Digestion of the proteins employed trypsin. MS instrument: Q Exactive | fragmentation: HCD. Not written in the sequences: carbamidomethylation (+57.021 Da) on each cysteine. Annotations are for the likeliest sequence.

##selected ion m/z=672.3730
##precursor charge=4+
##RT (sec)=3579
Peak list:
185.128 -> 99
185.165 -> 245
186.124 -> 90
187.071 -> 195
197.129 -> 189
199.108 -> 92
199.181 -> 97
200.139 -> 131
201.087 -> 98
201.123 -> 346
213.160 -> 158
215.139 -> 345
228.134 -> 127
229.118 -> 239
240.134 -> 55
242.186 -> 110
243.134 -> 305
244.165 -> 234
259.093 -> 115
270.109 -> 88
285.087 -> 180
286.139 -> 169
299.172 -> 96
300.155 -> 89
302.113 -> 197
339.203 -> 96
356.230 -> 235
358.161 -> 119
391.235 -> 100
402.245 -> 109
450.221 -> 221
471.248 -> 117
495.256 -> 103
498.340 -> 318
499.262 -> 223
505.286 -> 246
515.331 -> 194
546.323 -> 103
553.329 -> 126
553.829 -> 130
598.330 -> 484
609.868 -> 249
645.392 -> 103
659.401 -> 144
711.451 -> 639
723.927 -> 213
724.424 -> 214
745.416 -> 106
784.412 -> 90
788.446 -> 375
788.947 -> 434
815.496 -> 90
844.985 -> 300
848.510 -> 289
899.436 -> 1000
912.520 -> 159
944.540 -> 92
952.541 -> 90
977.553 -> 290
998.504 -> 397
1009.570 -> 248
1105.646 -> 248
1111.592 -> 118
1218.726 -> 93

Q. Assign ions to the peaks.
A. y3 +LNR = 402.25, y4 +L = 515.33, y6 +PV = 711.45, y6²⁺ = 356.23, y7 +H = 848.51, y8 +E = 977.55, y9 +K = 1105.65, y9²⁺ = 553.33, y10 +I = 1218.73, y10²⁺ = 609.87, y11²⁺ +V = 659.40, y12²⁺ +E = 723.93, y13²⁺ +E = 788.45, y14²⁺ +L = 844.99, b4 = 499.26, b5 +V = 598.33, b6 +W = 784.41, b7 +D = 899.44, b7²⁺ = 450.22, b8 +V = 998.50, b9 +L = 1111.59, int. VL-CO = 185.17, int. PV = 197.13, int. LN-CO = 200.14, int. EV-CO = 201.12, int. VL = 213.16, int. LE-CO = 215.14, int. LN = 228.13, int. EV = 229.12, int. IK = 242.19, int. LE = 243.13, int. EE = 259.09, int. WD = 302.11, int. EEV = 358.16, int. VLEE = 471.25, y9²⁺ iso1 = 553.83, y12²⁺ iso1 = 724.42, y13²⁺ iso1 = 788.95

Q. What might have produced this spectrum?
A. VRNEVWDVLEEVIKEHPVLLNR
Probability correct: 99%

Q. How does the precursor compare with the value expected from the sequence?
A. From the calculated m/z, 672.3723, an error of +1.0 ppm follows.

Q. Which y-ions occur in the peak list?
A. y3, y4, y6, y7, y8, y9, y10, y11, y12, y13 and y14.

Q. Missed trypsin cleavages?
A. Yes: after R2 and K14 (2 in all).

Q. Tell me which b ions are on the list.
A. b4, b5, b6, b7, b8 and b9.